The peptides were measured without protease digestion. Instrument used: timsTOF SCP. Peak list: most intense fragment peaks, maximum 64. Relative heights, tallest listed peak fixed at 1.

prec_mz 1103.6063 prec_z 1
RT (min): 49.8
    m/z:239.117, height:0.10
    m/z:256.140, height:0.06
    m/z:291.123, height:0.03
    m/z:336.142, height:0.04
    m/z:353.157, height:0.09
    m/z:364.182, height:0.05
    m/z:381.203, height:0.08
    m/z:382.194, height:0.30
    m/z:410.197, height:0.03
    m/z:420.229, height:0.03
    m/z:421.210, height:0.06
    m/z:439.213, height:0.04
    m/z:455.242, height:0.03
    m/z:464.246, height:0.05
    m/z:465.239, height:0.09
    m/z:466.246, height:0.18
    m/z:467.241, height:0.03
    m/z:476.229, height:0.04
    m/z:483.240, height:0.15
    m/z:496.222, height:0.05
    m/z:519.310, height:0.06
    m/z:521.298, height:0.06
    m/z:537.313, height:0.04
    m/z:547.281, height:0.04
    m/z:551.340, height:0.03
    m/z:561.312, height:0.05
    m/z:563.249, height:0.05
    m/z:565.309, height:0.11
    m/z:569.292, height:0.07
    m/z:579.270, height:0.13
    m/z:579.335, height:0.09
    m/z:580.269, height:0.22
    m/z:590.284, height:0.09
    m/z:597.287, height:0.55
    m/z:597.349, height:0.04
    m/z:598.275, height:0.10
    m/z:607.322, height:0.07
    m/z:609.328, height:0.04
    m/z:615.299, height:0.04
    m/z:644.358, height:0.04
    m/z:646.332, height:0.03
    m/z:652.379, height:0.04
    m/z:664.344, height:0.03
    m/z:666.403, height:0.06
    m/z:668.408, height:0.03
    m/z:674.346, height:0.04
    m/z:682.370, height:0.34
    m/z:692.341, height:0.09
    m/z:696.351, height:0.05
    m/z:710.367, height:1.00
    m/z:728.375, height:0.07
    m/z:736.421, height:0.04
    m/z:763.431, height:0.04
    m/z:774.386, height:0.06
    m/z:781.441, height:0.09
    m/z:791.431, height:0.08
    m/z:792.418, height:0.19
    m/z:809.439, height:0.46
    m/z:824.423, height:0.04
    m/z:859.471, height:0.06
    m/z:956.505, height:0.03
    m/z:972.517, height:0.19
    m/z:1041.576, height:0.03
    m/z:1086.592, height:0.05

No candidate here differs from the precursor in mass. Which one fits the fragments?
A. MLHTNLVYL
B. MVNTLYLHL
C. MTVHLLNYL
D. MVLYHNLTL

A fits best. Series b and y, matched ions: 7 for A, 1 for B, 2 for C and 2 for D.

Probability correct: 0.99
Marked peaks: {"710.367": "b6", "597.287": "b5", "809.439": "b7", "682.370": "a6", "382.194": "b3", "580.269": "b5-NH3", "792.418": "b7-NH3", "972.517": "b8", "466.246": "internal LHTN", "483.240": "b4", "579.270": "b5-H2O", "239.117": "internal HT", "353.157": "internal HTN", "465.239": "b4-H2O", "781.441": "a7", "791.431": "b7-H2O", "569.292": "a5", "859.471": "y7", "1086.592": "prec-NH3", "455.242": "a4", "467.241": "internal LHTN isotope"}